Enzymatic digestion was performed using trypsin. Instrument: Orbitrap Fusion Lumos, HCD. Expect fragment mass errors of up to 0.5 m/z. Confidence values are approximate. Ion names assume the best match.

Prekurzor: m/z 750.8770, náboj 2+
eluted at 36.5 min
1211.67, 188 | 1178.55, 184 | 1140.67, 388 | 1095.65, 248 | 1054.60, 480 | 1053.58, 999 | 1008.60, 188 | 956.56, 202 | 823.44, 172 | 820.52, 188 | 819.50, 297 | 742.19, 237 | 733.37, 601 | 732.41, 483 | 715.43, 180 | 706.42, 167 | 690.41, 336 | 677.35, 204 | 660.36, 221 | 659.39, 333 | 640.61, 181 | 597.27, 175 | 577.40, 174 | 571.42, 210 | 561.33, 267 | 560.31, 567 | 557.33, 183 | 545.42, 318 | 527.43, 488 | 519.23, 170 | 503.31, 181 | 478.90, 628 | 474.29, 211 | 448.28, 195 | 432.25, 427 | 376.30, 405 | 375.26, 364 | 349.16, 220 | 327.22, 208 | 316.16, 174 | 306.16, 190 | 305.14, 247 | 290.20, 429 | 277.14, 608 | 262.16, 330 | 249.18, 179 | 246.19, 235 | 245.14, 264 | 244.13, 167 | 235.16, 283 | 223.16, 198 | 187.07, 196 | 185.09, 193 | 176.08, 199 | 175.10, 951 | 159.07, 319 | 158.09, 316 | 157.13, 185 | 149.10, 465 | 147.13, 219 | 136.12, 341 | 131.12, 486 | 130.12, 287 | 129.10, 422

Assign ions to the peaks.
175.10 -> y1 +R | 349.16 -> y3 +SS | 577.40 -> y5 +EV | 690.41 -> y6 +L | 819.50 -> y7 +E | 956.56 -> y8 +H | 478.90 -> y8 2+ | 1053.58 -> y9 +P | 1140.67 -> y10 +S | 1211.67 -> y11 +A | 715.43 -> y13 2+ +AF | 290.20 -> b3 +AAF | 545.42 -> b6 +ASP | 157.13 -> y1-H2O | 244.13 -> y2-H2O | 245.14 -> y2-NH3 | 262.16 -> y2 or a3 | 448.28 -> b5 or y4 | 527.43 -> y9 2+ or b10 2+ | 742.19 -> parent-H2O 2+ | 820.52 -> y7 isotope | 1054.60 -> y9 isotope

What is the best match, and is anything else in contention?
AAFASPHELEVSSR (prob. 99%)

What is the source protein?
Dihydrolipoamide dehydrogenase, point mutation (Tb08.10K10.200, Q57YU0), residues 140 to 153.